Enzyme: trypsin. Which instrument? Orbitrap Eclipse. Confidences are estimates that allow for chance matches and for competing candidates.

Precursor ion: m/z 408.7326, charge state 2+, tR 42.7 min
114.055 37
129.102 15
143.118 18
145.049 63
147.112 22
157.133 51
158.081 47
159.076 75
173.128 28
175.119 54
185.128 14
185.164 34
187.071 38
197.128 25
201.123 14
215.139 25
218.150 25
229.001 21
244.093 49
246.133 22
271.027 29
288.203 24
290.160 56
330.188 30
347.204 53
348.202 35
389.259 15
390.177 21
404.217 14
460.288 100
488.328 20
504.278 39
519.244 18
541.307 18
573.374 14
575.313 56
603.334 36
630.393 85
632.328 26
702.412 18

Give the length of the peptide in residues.
Residue count: 8.

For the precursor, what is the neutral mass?
815.451 Da, i.e. (m/z − 1.00728) × 2.

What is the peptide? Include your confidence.
DAGLIATR
ID confidence: 99%
Not ruled out: none

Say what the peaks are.
159.076: a(2), 175.119: y(1), 187.071: b(2), 244.093: b(3), 347.204: y(3), 460.288: y(4), 573.374: y(5), 630.393: y(6)

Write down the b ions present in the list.
b2 and b3.

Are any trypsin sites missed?
No, none.

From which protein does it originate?
Amidophosphoribosyltransferase (purF, P9WHQ7), residues 152 to 159.

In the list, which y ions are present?
y1, y3, y4, y5 and y6.